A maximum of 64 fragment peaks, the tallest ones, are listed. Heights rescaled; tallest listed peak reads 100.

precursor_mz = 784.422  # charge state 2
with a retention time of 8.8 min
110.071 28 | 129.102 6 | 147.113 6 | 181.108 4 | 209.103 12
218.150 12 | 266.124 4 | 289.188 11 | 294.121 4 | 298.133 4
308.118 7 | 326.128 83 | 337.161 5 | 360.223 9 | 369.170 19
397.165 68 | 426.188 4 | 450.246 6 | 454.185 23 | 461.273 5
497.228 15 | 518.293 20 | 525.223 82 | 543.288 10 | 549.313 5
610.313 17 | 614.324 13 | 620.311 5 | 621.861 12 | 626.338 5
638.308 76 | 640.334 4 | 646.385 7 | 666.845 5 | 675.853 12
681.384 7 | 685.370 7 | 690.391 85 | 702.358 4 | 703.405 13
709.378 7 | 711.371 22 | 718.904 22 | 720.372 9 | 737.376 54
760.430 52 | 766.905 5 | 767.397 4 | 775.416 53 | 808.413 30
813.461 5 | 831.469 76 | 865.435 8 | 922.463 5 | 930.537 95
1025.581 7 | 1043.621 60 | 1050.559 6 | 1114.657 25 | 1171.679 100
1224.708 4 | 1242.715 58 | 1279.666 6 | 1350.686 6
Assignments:
ion	m/z
y1	147.113
y2	218.150
y3	289.188
y4	360.223
y5	461.273
y6	518.293
y7	646.385
y8	703.405
y9	760.430
y10	831.469
y11	930.537
y12	1043.621
y13	1114.657
y14	1171.679
y15	1242.715
y15²⁺	621.861
y16²⁺	690.391
y17²⁺	718.904
b3	326.128
b4	397.165
b5	454.185
b6	525.223
b7	638.308
b8	737.376
b9	808.413
b10	865.435
b11	922.463
b12	1050.559
b15	1279.666
b15²⁺	640.334
b16	1350.686
b16²⁺	675.853
b17²⁺	711.371
y1-H2O	129.102
y10-H2O	813.461
y13-NH3²⁺	549.313
y15-H2O	1224.708
y16-H2O²⁺	681.384
b3-H2O	308.118
b16-H2O²⁺	666.845
b17-H2O²⁺	702.358
a3	298.133
a4	369.170
a5	426.188
a6	497.228
a7	610.313
a8	709.378
prec-H2O²⁺	775.416
int(HA-CO)	181.108
int(HA)	209.103
int(GHA)	266.124
int(HAGA)	337.161
imm(H)	110.071
Suggested sequence: MGHAGAIVAGGKGTAAAK (99%)
Modifications: none | Chemical formula: C66H114N22O20S | Calculated mass: 1566.8300 Da | Matched intensity: 95% | Bonds covered: 17 of 17 | Source protein: Succinate--CoA ligase [ADP-forming] subunit alpha (sucD, B2UMH4) | Species: Akkermansia muciniphila | Observed mass: 1566.829 Da

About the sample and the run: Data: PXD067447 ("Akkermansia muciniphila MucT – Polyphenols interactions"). Sample origin: Akkermansia muciniphila ATCC BAA-835. Conditions of this sample: strain: MucT (ATCC BAA-835); material: cells; medium: basal medium; treatment: vehicle control; time: 21 h. The proteins underwent trypsin digestion. The spectra come from Orbitrap Exploris 480, and fragmentation was by HCD.